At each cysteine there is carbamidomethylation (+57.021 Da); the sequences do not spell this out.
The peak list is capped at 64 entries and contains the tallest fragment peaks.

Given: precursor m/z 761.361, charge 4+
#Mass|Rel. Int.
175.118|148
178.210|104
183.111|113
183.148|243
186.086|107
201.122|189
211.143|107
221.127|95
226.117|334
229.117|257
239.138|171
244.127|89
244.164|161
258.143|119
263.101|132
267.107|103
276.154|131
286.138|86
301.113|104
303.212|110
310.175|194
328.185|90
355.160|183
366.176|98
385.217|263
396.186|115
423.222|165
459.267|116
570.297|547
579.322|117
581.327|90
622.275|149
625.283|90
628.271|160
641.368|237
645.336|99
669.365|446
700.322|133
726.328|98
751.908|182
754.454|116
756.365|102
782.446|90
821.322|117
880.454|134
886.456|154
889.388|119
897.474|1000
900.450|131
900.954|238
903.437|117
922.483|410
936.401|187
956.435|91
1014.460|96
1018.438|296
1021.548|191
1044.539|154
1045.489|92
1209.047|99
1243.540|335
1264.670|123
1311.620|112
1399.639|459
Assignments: y(2) (276.154); y(3) (423.222); y(5) (625.283); y(6) (726.328); y(7) (889.388); y(8) (1018.438); y(10) (1243.540); y(10)^2 (622.275); b(3) (385.217); b(5) (570.297); b(6) (669.365); b(7) (782.446); b(8) (897.474); b(9) (1044.539); b(15)^2 (900.450); y(2)-H2O (258.143); b(8)-NH3 (880.454); a(6) (641.368); a(7) (754.454); int(LDG) (286.138); int(DGQ) (301.113); int(VLD) (328.185); int(PQE) (355.160); int(VEH) (366.176); b(15)^2 13C (900.954)
Sequence: RLDGQVLDFKDFVEHPQEYTSDFEK, probability 99%
Formula: C137H200N34O45; Monoisotopic mass: 3041.4407 Da; Bonds covered: 13 of 24; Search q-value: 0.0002; Organism: Flavobacterium johnsoniae; Order not shown by the fragments: R1-D3, G4-Q5, K10-H15, P16-Q17, S21-D22, E24-K25

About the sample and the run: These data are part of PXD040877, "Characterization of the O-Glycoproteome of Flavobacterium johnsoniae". Species sampled: Flavobacterium johnsoniae UW101. Cleavage enzyme: trypsin. Mass spectrometer used: Orbitrap Fusion Lumos.